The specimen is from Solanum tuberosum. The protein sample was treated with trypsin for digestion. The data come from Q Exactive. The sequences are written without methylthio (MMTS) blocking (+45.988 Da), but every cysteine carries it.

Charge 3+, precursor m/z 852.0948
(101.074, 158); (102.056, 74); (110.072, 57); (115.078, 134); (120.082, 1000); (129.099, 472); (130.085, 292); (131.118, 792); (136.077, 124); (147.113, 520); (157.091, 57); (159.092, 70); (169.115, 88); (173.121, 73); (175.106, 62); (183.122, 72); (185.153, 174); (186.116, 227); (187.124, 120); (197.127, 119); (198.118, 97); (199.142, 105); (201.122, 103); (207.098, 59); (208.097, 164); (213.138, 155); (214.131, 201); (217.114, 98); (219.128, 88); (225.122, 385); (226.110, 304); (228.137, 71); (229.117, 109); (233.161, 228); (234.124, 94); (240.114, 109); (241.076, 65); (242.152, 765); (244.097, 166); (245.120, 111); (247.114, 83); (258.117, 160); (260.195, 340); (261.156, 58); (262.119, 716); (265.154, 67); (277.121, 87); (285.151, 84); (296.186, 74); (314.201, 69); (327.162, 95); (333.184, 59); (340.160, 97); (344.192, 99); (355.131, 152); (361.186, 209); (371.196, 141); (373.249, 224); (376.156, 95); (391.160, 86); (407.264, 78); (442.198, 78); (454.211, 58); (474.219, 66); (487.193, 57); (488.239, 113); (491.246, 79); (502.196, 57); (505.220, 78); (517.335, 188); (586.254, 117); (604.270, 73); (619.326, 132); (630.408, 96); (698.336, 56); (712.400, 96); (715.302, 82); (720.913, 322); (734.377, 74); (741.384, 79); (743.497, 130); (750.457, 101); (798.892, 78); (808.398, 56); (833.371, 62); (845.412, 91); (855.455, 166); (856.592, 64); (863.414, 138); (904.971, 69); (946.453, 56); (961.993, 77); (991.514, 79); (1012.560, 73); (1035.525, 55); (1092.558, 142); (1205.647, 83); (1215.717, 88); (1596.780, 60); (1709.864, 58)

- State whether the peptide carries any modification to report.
  None.

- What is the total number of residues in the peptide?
  Peptide length = 21 residues.

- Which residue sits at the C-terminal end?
  The residue is lysine (K).

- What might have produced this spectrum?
  LQENFNVLDFELTKEDMDLIK [99%]

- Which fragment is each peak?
  120.08 = Imm-F; 242.15 = b2; 147.11 = y1; 225.12 = b2-NH3; 260.20 = y2; 130.09 = y1-NH3; 361.19 = internal FNV; 1092.56 = y9; 371.20 = b3; 863.41 = y7; 845.41 = b7; 391.16 = internal ENF; 1205.65 = y10; 741.38 = y12^2+; 491.25 = internal FELT; 991.51 = y8; 798.89 = y13^2+; 961.99 = y16^2+; 734.38 = y6; 102.06 = Imm-E; 904.97 = y15^2+; 474.22 = internal TKED; 1596.78 = y13; 1709.86 = y14; 1035.53 = y17^2+

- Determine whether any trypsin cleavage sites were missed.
  The peptide has 1, after K14.

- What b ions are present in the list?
  b2, b3 and b7.